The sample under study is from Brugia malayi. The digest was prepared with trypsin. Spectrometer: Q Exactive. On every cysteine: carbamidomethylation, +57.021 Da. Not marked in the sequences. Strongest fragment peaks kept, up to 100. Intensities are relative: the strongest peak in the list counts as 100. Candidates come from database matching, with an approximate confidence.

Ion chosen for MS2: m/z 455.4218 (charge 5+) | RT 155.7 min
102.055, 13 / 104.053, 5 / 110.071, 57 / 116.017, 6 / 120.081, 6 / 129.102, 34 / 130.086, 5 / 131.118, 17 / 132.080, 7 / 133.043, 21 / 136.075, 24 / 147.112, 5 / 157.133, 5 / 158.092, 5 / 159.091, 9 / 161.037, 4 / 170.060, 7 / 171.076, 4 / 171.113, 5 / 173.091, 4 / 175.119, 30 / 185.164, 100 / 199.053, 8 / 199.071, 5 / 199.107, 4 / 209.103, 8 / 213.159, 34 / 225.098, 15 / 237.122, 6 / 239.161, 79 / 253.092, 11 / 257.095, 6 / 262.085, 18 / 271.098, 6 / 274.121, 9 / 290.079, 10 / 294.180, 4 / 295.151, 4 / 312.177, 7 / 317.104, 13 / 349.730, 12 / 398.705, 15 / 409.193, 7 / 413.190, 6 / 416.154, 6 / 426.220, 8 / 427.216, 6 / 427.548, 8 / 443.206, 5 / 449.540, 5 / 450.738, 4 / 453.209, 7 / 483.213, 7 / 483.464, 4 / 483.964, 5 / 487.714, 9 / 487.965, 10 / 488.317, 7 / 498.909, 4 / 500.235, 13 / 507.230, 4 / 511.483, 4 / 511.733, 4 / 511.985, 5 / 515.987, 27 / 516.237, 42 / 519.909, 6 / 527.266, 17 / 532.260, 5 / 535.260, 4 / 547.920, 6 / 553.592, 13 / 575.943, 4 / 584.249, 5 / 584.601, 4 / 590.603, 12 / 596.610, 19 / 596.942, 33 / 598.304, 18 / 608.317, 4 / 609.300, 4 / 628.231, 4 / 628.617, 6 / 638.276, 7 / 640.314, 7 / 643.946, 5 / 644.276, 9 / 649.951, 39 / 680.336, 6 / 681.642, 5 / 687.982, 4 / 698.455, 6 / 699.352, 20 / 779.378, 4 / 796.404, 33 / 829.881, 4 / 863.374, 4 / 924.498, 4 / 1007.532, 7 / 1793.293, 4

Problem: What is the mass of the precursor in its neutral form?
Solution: Neutral mass = 5 × (m/z − 1.00728) = 2272.073 Da.

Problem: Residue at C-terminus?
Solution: Arginine, i.e. R.

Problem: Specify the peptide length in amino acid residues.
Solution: Length: 19 residues.

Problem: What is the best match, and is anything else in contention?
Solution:
1. LVLCETYDHAM[Oxidation]KPTATNHR (prob. 99%)

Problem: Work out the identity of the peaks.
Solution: 185.164 a2 | 110.071 imm H | 649.951 y16^3+ | 213.159 b2 | 596.942 y15^3+ M+1 | 796.404 y7 | 175.119 y1 | 136.075 imm Y | 133.043 imm C(cam) | 699.352 y6 | 596.610 y15^3+ | 598.304 y5 | 262.085 internal CE-28 | 527.266 y4 | 398.705 y7^2+ | 102.055 imm E | 553.592 y14^3+ | 253.092 internal DH | 290.079 internal CE | 274.121 internal LC | 427.548 y11^3+ M+1 | 209.103 internal HA | 426.220 y3 | 312.177 y2 | 1007.532 y9-64 | 640.314 y11^2+ | 409.193 y3-17 | 427.216 y11^3+ | 416.154 internal YDH | 519.909 y13^3+ | 104.053 imm M | 171.113 internal PT-28 | 158.092 y1-17 | 829.881 y14^2+ | 173.091 internal TA | 608.317 y11-64^2+ | 295.151 y2-17 | 924.498 y8 | 199.107 internal PT
Likely co-fragmented peptide: SHLDMTAEWFK [z=3] - 147.112 y1 | 225.098 b2 | 294.180 y2 | 453.209 b4 | 584.249 b5 | 609.300 y4 | 680.336 y5